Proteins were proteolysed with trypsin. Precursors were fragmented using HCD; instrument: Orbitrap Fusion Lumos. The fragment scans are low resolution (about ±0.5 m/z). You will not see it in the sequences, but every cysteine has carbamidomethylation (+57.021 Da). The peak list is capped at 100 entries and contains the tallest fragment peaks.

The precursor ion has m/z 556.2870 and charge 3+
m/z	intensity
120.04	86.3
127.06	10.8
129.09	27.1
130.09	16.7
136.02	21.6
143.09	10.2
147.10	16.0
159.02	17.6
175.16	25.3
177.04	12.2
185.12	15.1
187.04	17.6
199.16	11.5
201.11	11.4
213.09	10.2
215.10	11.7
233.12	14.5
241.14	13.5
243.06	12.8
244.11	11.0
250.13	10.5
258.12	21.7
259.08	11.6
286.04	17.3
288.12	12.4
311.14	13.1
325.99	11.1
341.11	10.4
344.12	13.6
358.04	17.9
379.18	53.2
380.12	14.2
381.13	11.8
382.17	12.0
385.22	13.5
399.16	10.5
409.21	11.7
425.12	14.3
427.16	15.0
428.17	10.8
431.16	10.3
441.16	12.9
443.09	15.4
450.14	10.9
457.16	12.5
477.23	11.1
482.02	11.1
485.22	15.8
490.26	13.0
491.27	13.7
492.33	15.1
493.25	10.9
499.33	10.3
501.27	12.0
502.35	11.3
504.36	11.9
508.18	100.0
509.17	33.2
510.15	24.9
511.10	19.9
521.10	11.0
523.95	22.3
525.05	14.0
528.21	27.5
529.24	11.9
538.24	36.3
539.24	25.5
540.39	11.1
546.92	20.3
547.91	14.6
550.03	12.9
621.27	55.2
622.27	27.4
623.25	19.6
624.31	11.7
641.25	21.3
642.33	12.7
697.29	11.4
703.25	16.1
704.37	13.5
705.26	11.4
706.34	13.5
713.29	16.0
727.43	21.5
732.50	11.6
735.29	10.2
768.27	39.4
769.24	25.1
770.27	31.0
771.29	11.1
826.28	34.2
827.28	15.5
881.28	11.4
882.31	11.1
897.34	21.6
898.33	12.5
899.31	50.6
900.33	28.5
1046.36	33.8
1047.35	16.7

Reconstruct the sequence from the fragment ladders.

The 3+ precursor ion, m/z 556.2870, has neutral mass 1665.839 Da.

Reading the y ions from the C-terminus, with water plus a proton (19.018) as the start:
y1 175.16: +156.14 = R
y3 379.18: +204.02 = a gap consistent with F + G, or G + M(+15.99)
y4 508.18: +129.00 = E
y5 621.27: +113.09 = L/I
y6 768.27: +147.00 = F
y7 897.34: +129.07 = E
The last y ion falls 769.51 short of MH+, which corresponds to a gap, not read here

b ladder, starting at 1.007 for a proton, read from the N-terminus:
b? 344.12: +343.11 = a gap, not read here
b? 441.16: +97.04 = P
b? 528.21: +87.05 = S
b? 641.25: +113.04 = L/I
b? 899.31: +258.06 = a gap consistent with E + E
b? 1046.36: +147.05 = F

Across the two ladders, b 641.25 to the complement of y 897.34: 129.26 = E

Reading, N- to C-terminus: <343.11>PSLEEFLE<204.02>R (unresolved stretches are given as masses). Each L may be isoleucine.

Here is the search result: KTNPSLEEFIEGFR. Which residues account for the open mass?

343.11 Da is KTN, whose residues add up to 343.186.
204.02 Da is GF, whose residues add up to 204.090.
Calculated mass 1665.836 Da; observed 1665.839 Da.

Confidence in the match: confident
Peak identities: 120.04 = imm. F, 175.16 = y1+, 344.12 = b3+, 379.18 = y3+, 380.12 = y3+ isotope, 441.16 = b4+, 450.14 = b8++, 508.18 = y4+, 509.17 = y4+ isotope, 523.95 = b9++, 528.21 = b5+, 529.24 = b5+ isotope, 621.27 = y5+, 622.27 = y5+ isotope, 641.25 = b6+, 768.27 = y6+, 769.24 = y6+ isotope, 770.27 = b7+ or y13++, 897.34 = y7+, 898.33 = y7+ isotope, 899.31 = b8+, 900.33 = b8+ isotope, 1046.36 = b9+, 1047.35 = b9+ isotope